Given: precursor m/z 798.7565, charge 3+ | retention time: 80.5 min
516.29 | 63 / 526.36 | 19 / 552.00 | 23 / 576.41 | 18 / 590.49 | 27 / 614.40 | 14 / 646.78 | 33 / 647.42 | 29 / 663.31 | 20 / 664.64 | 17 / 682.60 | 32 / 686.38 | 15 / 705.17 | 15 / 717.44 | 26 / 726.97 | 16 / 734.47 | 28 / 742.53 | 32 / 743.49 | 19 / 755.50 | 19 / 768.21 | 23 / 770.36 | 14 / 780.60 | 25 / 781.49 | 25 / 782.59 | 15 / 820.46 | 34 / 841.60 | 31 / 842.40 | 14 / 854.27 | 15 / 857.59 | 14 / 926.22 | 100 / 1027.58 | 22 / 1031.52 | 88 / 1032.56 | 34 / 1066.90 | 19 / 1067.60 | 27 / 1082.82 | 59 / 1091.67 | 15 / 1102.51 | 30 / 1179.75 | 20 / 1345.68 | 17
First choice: TELSIPVYYIIAPAEASSNLSR
Est. probability: 0.90
Elemental formula: C108H172N26O35 | Theoretical neutral mass: 2393.2478 Da | Precursor error: -0.1 ppm | Cleavages seen: 8 of 21 | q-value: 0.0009 | Measured neutral mass: 2393.248 Da | Residues the ladder does not order: T1-E2, L3-I5, P6-I10, P13-E15, S18-R22
Ions assigned: {"y5": 576.41, "y6": 663.31, "y7": 734.47, "y10": 1031.52, "y11": 1102.51, "y11++": 552.00, "y17++": 926.22, "y20++": 1082.82, "b10": 1179.75, "b11++": 646.78, "b12++": 682.60, "y7-NH3": 717.44, "b5-H2O": 526.36, "b16-H2O++": 857.59, "y10++ or a5": 516.29, "y10 M+1": 1032.56}

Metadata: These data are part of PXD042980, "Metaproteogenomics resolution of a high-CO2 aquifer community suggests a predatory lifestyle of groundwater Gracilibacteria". The sample: organism: groundwater microbial community; material: filtered groundwater biomass; setting: high-CO2 cold-water geyser groundwater; extract: SDS protein extract, in-gel tryptic digest. Proteolytic enzyme: trypsin. The instrument in this experiment was LTQ Orbitrap Elite; ions were fragmented by CID. Fragments were measured at unit resolution, so match them within 0.5 m/z.